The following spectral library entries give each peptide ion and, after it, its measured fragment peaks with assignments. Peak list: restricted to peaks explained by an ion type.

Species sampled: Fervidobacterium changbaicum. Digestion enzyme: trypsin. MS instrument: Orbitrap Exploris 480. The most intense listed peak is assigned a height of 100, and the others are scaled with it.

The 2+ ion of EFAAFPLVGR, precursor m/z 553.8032
120.081 / 70 <F immonium>;
175.118 / 19 <y1>;
183.149 / 8 <PL-CO internal>;
185.165 / 6 <LV-CO internal>;
191.118 / 7 <FA-CO internal>;
211.144 / 12 <PL internal>;
213.160 / 7 <LV internal>;
219.114 / 6 <FA internal>;
232.140 / 9 <y2>;
245.128 / 5 <FP internal>;
249.123 / 59 <a2>;
259.108 / 11 <b2-H2O>;
271.175 / 17 <y5^2>;
277.118 / 27 <b2>;
330.144 / 44 <b3-H2O>;
331.208 / 7 <y3>;
344.710 / 6 <y6^2>;
348.153 / 12 <b3>;
401.181 / 15 <b4-H2O>;
419.194 / 5 <b4>;
541.346 / 100 <y5>;
688.414 / 37 <y6>;
759.450 / 39 <y7>;
830.486 / 54 <y8>
ID confidence: 0.99

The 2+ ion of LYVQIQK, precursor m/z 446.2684
129.102 / 20 <y1-H2O>;
130.087 / 7 <y1-NH3>;
136.076 / 100 <Y immonium>;
147.113 / 13 <y1>;
228.134 / 28 <VQ internal>;
242.151 / 11 <QI internal>;
249.160 / 66 <a2>;
257.161 / 11 <y2-H2O>;
258.144 / 17 <y2-NH3>;
275.172 / 16 <y2>;
277.155 / 18 <b2>;
341.219 / 8 <VQI internal>;
388.256 / 22 <y3>;
391.198 / 14 <YVQ internal>;
469.280 / 3 <VQIQ internal>;
498.305 / 7 <y4-H2O>;
499.288 / 10 <y4-NH3>;
504.279 / 6 <b4>;
516.316 / 13 <y4>;
615.383 / 49 <y5>;
778.447 / 21 <y6>
ID confidence: 0.99

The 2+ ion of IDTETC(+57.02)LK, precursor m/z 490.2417
129.102 / 100 <y1-H2O>;
130.086 / 20 <y1-NH3>;
133.043 / 27 <C(cam) immonium>;
147.113 / 44 <y1>;
201.123 / 65 <a2>;
229.119 / 48 <b2>;
420.227 / 15 <y3>;
521.276 / 48 <y4>;
632.307 / 13 <y5-H2O>;
650.313 / 19 <y5>;
751.366 / 74 <y6>;
848.381 / 37 <y7-H2O>;
866.391 / 96 <y7>
ID confidence: 0.99